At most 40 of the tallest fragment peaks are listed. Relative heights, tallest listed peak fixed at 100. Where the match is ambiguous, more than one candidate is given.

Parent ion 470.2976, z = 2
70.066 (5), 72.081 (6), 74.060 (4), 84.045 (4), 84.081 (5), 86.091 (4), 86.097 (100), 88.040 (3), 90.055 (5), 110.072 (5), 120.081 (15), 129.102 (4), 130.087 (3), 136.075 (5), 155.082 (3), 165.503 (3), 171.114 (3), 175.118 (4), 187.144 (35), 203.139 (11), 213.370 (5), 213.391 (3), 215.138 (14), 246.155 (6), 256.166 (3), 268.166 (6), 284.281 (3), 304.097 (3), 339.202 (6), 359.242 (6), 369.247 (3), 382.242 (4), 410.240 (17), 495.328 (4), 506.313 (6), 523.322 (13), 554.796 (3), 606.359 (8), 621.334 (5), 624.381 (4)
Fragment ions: 70.066 imm(P), 74.060 a1, 86.097 imm(L/I), 90.055 y1, 155.082 internal PG, 171.114 internal GI, 187.144 a2, 203.139 y2, 215.138 b2, 256.166 internal IAA, 268.166 internal LPG, 339.202 internal PGIA, 369.247 y4-H2O, 410.240 internal PGIAA, 523.322 internal PGIAAI, 606.359 b7-H2O, 624.381 b7
Best match: TLPGIAAILA (90%)
Mods: none; Monoisotopic mass: 938.5801 Da; Error: +0.6 ppm; Share of listed intensity explained: 69%; Backbone bonds with an ion: 4 of 9; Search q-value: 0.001; From protein: Phosphoglycerate kinase (pgk, A0A1H4L2Y0); Location: 387-396; Observed mass: 938.581 Da; Order not fixed by the main ion series: T1-L2, P3-A7

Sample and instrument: The sample was prepared from Maribacter sp. MAR_2009_72. Protease used: trypsin. Acquired on Q Exactive HF with HCD.